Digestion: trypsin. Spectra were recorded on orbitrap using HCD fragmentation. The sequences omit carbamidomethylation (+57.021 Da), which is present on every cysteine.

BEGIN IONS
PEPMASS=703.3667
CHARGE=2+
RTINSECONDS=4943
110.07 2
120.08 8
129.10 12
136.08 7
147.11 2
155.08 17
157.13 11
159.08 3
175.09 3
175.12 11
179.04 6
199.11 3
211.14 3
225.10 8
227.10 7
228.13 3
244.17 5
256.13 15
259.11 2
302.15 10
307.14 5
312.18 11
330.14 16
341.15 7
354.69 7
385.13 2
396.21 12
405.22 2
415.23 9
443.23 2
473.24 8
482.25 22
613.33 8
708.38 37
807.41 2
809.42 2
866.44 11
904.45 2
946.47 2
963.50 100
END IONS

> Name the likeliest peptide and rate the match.
(-17.03)-QFAIPGTPGLEHR
Est. probability: 0.99

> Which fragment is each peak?
imm(H) (110.07) | imm(F) (120.08) | int PG (155.08) | int GT (159.08) | y1 (175.12) | int TP (199.11) | int IP (211.14) | int PGT (256.13) | b2 (259.11) | a3 (302.15) | y2 (312.18) | b3 (330.14) | y6^2 (354.69) | y7-18^2 (396.21) | y7^2 (405.22) | a4 (415.23) | b4 (443.23) | y9-18^2 (473.24) | y9^2 (482.25) | y6 (708.38) | y7 (809.42) | y8 (866.44) | y9-17 (946.47) | y9 (963.50)